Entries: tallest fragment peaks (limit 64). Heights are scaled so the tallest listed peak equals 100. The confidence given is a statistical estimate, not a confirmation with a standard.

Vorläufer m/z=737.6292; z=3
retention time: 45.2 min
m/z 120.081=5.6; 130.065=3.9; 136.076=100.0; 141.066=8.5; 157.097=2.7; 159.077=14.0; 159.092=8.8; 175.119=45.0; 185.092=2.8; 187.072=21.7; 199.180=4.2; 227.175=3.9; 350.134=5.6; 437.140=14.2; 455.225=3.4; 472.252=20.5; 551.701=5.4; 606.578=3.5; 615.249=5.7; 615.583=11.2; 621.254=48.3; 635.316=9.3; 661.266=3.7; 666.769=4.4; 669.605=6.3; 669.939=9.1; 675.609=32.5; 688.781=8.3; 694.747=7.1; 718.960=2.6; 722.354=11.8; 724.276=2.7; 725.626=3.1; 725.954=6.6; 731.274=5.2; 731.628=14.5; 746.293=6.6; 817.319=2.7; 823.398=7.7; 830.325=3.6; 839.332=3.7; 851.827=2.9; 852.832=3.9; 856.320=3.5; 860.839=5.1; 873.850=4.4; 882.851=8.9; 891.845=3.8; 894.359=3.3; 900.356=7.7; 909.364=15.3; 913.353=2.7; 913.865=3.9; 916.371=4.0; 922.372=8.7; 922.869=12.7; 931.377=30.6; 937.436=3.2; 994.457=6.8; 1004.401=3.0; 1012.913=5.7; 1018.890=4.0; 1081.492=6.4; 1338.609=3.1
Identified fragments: 136.076 [immonium Y], 621.254 [y16^3], 175.119 [y1], 675.609 [y17^3], 931.377 [y16^2], 187.072 [b2], 472.252 [y4], 731.628 [precursor-H2O^3], 159.077 [a2], 922.869 [y16-NH3^2], 722.354 [y6], 635.316 [y5], 882.851 [y15^2], 159.092 [immonium W], 922.372 [y16-H2O^2], 823.398 [y7], 994.457 [y9], 746.293 [y13^2], 1081.492 [y10], 1012.913 [y17^2], 350.134 [b3], 873.850 [y15-H2O^2], 839.332 [y14^2], 830.325 [y14-H2O^2], 455.225 [y4-NH3], 937.436 [y8], 1338.609 [y12], 1004.401 [y17-NH3^2], 185.092 [internal-PS], 157.097 [internal-PS-CO]
Potential peptides:
1. GEYPSWDAWSGNTSYPAER, carrying a calcium ion in place of two protons (+37.947 Da) at an undetermined site - 90%
From protein: Beta-crystallin A4 (CRYBA4, P11842)

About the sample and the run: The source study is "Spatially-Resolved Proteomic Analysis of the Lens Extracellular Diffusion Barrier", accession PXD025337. The specimen is from Bos taurus. Sample details: material: lens cortex (laser capture microdissected). The peptides come from proteins digested with trypsin. The instrument was Q Exactive Plus, and the fragmentation method was HCD.